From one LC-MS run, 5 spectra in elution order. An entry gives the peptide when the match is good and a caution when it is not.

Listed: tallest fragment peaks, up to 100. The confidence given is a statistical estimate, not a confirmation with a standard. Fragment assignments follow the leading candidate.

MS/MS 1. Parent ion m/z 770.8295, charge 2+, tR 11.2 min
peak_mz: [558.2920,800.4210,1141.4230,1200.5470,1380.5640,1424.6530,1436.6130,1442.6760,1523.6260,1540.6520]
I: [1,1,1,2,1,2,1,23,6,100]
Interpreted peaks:
558.29 y6
800.42 y8
1141.42 b10
1200.55 y12-H3PO4
Peptide: NKS[+79.9663]TDDLESAPAGR
Conf.: tentative, 55%
Alternative assignments: NKST[+79.9663]DDLESAPAGR (speculative, 30%)
The peaks do not settle the modification site.
Measured neutral mass: 1539.644 Da

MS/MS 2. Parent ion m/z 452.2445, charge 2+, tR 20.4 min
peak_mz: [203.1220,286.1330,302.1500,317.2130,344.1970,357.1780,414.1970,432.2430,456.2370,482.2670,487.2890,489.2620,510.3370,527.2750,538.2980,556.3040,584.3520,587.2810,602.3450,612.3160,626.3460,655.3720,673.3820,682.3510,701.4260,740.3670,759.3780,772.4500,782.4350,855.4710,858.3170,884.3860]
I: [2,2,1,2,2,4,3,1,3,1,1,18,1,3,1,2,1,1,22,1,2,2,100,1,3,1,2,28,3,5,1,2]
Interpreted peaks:
203.12 a2
302.15 b3
317.21 y3
432.24 y4
489.26 y5
587.28 b6
602.35 y6
655.37 y7-H2O
673.38 y7
772.45 y8
Peptide: MVALGDVAK
Conf.: firm, 99%
Alternative assignments: nothing close
PTMs: none; Formula: C39H70N10O12S; Mass error: -16.7 ppm; Measured neutral mass: 902.474 Da; Specificity: one end was not made by the enzyme

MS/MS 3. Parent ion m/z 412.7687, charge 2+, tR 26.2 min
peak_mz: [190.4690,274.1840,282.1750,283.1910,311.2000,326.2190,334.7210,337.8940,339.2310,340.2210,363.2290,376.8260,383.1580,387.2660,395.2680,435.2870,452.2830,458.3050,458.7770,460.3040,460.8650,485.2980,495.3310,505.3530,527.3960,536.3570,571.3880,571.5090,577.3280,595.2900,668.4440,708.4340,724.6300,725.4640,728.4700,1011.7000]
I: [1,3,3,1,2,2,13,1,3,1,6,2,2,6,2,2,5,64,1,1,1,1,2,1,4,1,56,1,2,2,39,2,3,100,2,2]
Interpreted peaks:
274.18 y2
326.22 y6-NH3++
334.72 y6++
363.23 y7++
387.27 y3
458.31 y4
571.39 y5
668.44 y6
708.43 y7-NH3
725.46 y7
Peptide: VGPLALVR
Conf.: firm, 99%
Alternative assignments: nothing close
PTMs: none; Formula: C38H69N11O9; Mass error: -6.2 ppm; Measured neutral mass: 823.523 Da; Specificity: one end was not made by the enzyme

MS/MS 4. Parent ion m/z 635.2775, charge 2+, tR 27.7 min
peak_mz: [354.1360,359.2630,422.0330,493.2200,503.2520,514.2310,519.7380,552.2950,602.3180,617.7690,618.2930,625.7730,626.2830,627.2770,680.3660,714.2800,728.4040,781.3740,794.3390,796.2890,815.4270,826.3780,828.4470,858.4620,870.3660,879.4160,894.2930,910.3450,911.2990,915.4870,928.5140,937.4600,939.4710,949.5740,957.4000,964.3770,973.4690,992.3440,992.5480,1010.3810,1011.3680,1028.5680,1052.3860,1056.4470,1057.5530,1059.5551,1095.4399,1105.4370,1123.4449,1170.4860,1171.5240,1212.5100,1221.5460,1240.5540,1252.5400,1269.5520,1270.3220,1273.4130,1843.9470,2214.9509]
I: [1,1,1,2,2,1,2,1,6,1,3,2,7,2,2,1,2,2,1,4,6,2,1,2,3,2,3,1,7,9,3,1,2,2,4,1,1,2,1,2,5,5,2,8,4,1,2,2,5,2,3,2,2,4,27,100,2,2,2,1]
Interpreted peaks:
359.26 y3
626.28 prec-H2O++
794.34 y7-H2O
911.30 b9
992.34 b10-H2O
1010.38 b10
1105.44 b11-H2O
1123.44 b11
1170.49 y11
1269.55 prec
Peptide: VDVSGVGEDVLK with an iron(III) ion in place of three protons (+52.911 Da) (unlocalised)
Conf.: speculative, 30%
Alternative assignments: nothing close
Measured neutral mass: 1268.540 Da

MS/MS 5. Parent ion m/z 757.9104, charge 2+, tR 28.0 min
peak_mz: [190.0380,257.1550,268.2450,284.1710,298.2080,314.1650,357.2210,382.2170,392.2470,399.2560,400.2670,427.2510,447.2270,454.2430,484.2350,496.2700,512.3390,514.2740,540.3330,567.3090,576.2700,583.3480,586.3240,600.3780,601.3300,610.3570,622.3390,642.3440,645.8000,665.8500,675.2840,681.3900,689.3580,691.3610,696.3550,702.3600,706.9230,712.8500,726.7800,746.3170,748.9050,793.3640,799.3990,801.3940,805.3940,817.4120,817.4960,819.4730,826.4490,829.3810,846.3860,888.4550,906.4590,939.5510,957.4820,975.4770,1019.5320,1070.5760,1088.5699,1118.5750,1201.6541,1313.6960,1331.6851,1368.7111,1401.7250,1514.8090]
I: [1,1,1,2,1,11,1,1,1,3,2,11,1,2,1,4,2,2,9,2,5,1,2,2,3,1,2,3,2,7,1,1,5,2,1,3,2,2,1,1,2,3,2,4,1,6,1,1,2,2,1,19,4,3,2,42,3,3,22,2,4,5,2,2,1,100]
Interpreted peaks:
284.17 y2
314.17 b3
399.26 a4
427.25 b4
447.23 y3
512.34 a5
540.33 b5
576.27 y4
601.33 y10++
665.85 y11++
689.36 y5
748.91 prec-H2O++
799.40 y6-H2O
817.41 y6
826.45 b8
888.46 y7
939.55 b9
957.48 y8-H2O
975.48 y8
1070.58 y9-H2O
1088.57 y9
1201.65 y10
1368.71 b12
1401.73 y12
1514.81 prec
Peptide: LAELISAQLEYHK
Conf.: firm, 99%
Alternative assignments: nothing close
PTMs: none; Formula: C69H111N17O21; Mass error: -5.1 ppm; Measured neutral mass: 1513.806 Da; Specificity: one end was not made by the enzyme

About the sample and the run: The analysed material came from Periconia digitata. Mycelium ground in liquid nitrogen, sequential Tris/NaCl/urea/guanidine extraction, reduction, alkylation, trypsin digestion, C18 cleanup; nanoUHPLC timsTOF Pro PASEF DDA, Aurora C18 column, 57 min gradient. The protein sample was treated with trypsin for digestion. Acquisition was done on timsTOF Pro.